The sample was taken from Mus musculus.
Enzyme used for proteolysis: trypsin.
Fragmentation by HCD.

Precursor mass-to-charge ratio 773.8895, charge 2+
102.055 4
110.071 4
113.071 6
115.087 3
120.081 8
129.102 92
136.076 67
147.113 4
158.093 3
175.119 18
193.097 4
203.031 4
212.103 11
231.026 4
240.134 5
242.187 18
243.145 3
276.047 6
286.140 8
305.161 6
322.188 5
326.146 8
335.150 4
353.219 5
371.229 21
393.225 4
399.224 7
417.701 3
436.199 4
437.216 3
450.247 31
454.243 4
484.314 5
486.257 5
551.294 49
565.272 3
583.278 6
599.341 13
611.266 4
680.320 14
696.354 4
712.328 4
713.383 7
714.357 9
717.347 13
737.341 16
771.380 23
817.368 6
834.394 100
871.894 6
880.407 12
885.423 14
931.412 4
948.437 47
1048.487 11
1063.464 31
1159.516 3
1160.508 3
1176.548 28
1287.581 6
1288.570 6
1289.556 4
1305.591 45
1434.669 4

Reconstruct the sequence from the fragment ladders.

Precursor m/z 773.8895, charge 2+, neutral mass 1545.764 Da.

Series: y; read from: C-terminus; start: water plus a proton (19.018):
y1 175.119: +156.101 = R
y2 335.150: +160.031 = C(+57.02)
y3 436.199: +101.049 = T
y5 680.320: +244.121 = a gap consistent with F + P, or L/I + M
y6 737.341: +57.021 = G
y7 834.394: +97.053 = P
y8 948.437: +114.043 = N
y9 1063.464: +115.027 = D
y10 1176.548: +113.084 = L/I
y11 1305.591: +129.043 = E
MH+ - last y ion: 241.18 = a gap consistent with K + L/I

b series, N-terminal residue first, counted from a proton (1.007):
b2 242.187: +241.180 = a gap consistent with K + L/I
b3 371.229: +129.042 = E
b4 484.314: +113.085 = L/I
b5 599.341: +115.027 = D
b6 713.383: +114.042 = N

Result: <241.180>ELDNPG<244.121>TC(+57.02)R, incomplete where a mass is shown. I and L are not distinguished.

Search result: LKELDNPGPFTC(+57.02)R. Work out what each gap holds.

The gap of 241.180 is LK, calculated 241.179.
The gap of 244.121 is PF, calculated 244.121.
Its calculated mass is 1545.761 Da, and the precursor gives 1545.764.

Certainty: firm, 99%
What each peak is:
imm. E 102.06
imm. F 120.08
y1-NH3 158.09
y1 175.12
NP internal 212.10
b2 242.19
y2 335.15
b3-H2O 353.22
b3 371.23
y7^2 417.70
y3 436.20
b4 484.31
KELD internal 486.26
b5 599.34
y5 680.32
b6-NH3 696.35
b6 713.38
y12^2 717.35
y6 737.34
y7-NH3 817.37
y7 834.39
y8-NH3 931.41
y8 948.44
y9 1063.46
y10-NH3 1159.52
y10 1176.55
y11-H2O 1287.58
y11-NH3 1288.57
y11 1305.59